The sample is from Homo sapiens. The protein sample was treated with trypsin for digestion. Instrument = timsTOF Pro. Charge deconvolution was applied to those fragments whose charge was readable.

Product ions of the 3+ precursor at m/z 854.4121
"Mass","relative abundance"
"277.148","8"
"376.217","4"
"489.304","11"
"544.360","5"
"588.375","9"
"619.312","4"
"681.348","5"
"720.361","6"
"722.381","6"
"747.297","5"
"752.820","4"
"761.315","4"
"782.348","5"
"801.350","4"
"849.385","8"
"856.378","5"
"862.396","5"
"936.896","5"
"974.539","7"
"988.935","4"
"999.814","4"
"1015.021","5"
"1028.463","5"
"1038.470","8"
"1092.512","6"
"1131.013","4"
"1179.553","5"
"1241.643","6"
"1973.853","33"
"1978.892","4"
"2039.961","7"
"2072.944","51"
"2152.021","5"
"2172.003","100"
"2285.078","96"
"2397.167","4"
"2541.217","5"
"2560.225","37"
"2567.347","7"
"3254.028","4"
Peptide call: YLIVVTDGHPLEGYKEPC[+57.0215]GGLED - 90%
Modified residues: carbamidomethylation on C18
Chemical formula: C114H173N27O38S
Precursor error: -0.4 ppm
Share of listed intensity explained: 63%
Source protein: Collagen alpha-1(VI) chain (COL6A1, P12109)
Position in protein: 152-174
Taxon: Homo sapiens
Observed mass: 2560.214 Da
Fragment assignments:
- y20, 2172.003
- y21, 2285.078
- y19, 2072.944
- y18, 1973.853
- b4, 489.304
- b5, 588.375
- y19-NH3²⁺, 1028.463
- y14²⁺, 782.348
- y7, 747.297
- y17²⁺, 936.896